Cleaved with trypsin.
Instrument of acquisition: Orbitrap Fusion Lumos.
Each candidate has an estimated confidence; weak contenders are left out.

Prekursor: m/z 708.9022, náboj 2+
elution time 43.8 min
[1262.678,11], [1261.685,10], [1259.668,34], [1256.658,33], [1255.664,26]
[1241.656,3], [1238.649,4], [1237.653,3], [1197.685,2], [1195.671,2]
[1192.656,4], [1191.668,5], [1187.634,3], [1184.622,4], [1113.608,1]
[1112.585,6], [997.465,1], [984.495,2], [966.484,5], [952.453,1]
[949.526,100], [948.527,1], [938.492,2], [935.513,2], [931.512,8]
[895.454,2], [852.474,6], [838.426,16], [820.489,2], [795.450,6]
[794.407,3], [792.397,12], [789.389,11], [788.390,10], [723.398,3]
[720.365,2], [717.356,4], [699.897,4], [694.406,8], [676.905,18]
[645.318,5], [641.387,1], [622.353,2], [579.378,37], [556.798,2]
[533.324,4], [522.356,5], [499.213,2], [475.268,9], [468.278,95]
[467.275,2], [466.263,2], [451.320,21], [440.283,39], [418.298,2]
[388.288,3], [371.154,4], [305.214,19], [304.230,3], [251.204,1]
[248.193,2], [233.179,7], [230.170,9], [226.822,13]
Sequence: (+304.21)-YPGTDGAK(+304.21), 0.99
Calculated monoisotopic mass: 1415.7906 Da | Precursor mass error: -0.5 ppm | Matched intensity: 59% | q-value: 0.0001 | Observed mass: 1415.790 Da | Residues the ladder does not order: none
Annotated peaks: 451.320 is y1, 522.356 is y2, 579.378 is y3, 694.406 is y4, 795.450 is y5, 852.474 is y6, 949.526 is y7, 475.268 is y7++, 468.278 is b1, 622.353 is b3, 723.398 is b4, 838.426 is b5, 895.454 is b6, 966.484 is b7, 931.512 is y7-H2O, 466.263 is y7-H2O++, 440.283 is a1, 938.492 is a7, 699.897 is p-H2O++, 371.154 is int. PGTD, 499.213 is int. PGTDGA, 305.214 is tag ion